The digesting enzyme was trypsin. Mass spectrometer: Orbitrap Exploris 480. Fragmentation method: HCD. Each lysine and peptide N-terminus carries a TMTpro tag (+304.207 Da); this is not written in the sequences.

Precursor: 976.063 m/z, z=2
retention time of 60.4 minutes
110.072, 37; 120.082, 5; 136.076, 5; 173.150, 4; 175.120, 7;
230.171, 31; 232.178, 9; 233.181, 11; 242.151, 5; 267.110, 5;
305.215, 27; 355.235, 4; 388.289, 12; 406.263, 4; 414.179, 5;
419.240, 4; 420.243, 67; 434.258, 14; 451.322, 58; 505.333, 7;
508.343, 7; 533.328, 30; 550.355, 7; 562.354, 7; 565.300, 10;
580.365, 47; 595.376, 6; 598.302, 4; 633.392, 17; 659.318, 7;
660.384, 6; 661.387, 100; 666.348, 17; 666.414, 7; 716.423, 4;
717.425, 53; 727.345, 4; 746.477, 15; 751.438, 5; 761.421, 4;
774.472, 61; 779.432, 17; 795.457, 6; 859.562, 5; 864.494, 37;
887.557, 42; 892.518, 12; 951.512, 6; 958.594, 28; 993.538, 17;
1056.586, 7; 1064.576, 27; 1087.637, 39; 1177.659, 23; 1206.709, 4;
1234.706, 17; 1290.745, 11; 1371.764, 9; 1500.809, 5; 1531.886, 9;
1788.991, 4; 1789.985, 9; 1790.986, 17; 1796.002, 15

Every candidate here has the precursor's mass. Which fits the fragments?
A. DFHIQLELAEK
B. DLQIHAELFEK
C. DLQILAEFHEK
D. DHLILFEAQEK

Selected: C, DLQILAEFHEK. The number of matched b and y ions is 6 for A, 11 for B, 19 for C and 6 for D.

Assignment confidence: 99%
Peak annotations: 110.072 imm H; 120.082 imm F; 242.151 int(LQ); 267.110 int(HE); 305.215 cleaved tag; 355.235 int(LQI); 414.179 int(EFH); 420.243 b1; 451.322 y1; 505.333 a2; 533.328 b2; 562.354 y2-H2O; 580.365 y2; 633.392 a3; 661.387 b3; 717.425 y3; 746.477 a4; 774.472 b4; 859.562 a5; 864.494 y4; 887.557 b5; 958.594 b6; 993.538 y5; 1064.576 y6; 1087.637 b7; 1177.659 y7; 1206.709 a8; 1234.706 b8; 1290.745 y8; 1371.764 b9; 1500.809 b10; 1531.886 y10